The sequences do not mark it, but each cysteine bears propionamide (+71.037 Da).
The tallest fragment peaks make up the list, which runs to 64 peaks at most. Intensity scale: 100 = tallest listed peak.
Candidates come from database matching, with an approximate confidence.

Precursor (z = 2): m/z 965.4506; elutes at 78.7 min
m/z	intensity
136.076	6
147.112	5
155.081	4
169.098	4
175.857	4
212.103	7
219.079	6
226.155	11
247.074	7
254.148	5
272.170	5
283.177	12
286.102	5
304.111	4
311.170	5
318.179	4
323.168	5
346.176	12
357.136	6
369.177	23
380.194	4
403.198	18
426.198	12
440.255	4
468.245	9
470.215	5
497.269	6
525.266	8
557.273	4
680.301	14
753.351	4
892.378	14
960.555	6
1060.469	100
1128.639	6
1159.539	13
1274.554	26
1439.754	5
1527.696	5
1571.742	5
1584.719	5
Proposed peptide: [Formyl]-GFIGPGVDVPAPDMSTGER (confidence 0.40)
Neutral mass: 1928.887 Da
Fragment annotation: {"1060.47": "y10", "1274.55": "y12", "369.18": "int. PGVD", "403.20": "b4", "680.30": "y6", "892.38": "y8", "1159.54": "y11", "346.18": "b3", "468.25": "int. PGVDV", "212.10": "int. GPG", "247.07": "int. DM", "219.08": "int. MS", "311.17": "int. GPGV", "1527.70": "y15", "254.15": "int. PGV", "1584.72": "y16", "753.35": "b8-H2O", "155.08": "int. GP", "557.27": "b6", "318.18": "a3", "169.10": "int. PA"}

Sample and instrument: The sample was prepared from Bos taurus. Sample conditions: strain: German Holstein; material: kidney cortex and medulla; medium: total mixed ration, 15% crude protein. For digestion, trypsin was used. Instrument = Q Exactive HF.